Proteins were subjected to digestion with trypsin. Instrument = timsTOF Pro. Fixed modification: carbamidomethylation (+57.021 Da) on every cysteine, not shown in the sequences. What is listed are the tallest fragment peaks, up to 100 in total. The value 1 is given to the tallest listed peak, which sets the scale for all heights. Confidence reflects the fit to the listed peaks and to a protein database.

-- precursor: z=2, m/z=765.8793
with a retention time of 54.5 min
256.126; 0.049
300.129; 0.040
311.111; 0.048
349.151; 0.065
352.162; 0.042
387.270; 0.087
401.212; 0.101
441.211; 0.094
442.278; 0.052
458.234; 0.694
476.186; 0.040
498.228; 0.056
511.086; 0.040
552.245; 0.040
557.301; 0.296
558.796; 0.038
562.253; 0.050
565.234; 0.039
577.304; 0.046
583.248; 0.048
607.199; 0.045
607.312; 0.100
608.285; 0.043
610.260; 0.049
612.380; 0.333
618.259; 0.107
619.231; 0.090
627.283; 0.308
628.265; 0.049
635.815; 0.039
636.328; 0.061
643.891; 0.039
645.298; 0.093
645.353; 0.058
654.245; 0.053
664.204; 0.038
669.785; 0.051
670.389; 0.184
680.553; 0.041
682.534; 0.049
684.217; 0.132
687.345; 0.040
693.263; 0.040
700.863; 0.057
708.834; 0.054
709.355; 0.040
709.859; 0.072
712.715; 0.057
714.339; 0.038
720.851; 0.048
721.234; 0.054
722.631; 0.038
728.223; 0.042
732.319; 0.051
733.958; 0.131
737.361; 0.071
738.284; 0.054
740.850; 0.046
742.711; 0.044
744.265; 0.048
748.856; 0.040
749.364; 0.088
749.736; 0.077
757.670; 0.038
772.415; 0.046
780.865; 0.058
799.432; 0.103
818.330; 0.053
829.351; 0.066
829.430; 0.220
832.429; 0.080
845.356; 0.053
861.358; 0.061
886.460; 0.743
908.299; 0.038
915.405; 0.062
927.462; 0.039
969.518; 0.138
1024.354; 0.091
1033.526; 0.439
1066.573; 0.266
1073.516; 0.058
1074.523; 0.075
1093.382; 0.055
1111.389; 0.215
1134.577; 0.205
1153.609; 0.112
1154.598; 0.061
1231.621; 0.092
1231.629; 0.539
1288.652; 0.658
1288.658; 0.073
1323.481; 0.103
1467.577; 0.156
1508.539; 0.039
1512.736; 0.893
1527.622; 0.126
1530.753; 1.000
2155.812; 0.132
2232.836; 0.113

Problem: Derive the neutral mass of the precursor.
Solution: The calculation (m/z − 1.00728) × 2 returns 1529.744 Da.

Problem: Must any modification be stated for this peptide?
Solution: No reportable modification.

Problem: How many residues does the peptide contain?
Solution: Its length is 15 residues.

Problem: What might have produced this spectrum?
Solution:
* GGQGPTFSELVGPER: 99%

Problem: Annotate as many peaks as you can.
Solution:
256.13 internal-GPT
300.13 b4+
401.21 y3+
441.21 y4-NH3+
458.23 y4+
498.23 b6+
557.30 y5+
562.25 internal-PTFSE
607.31 y11-H2O++
627.28 b7-H2O+
628.27 b7-NH3+
635.82 y12-H2O++
645.30 b7+
670.39 y6+
732.32 b8+
737.36 y14++
799.43 y7+
861.36 b9+
886.46 y8+
1033.53 y9+
1073.52 b11+
1074.52 b11+ iso1
1134.58 y10+
1231.63 y11+
1288.65 y12+
1530.75 precursor+

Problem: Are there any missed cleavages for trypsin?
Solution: None present.

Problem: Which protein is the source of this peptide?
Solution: Fibronectin (LOC113044581, A0A6P6JME4, Carassius auratus), residues 1676 to 1690; it is shared, with other genes numbering 51.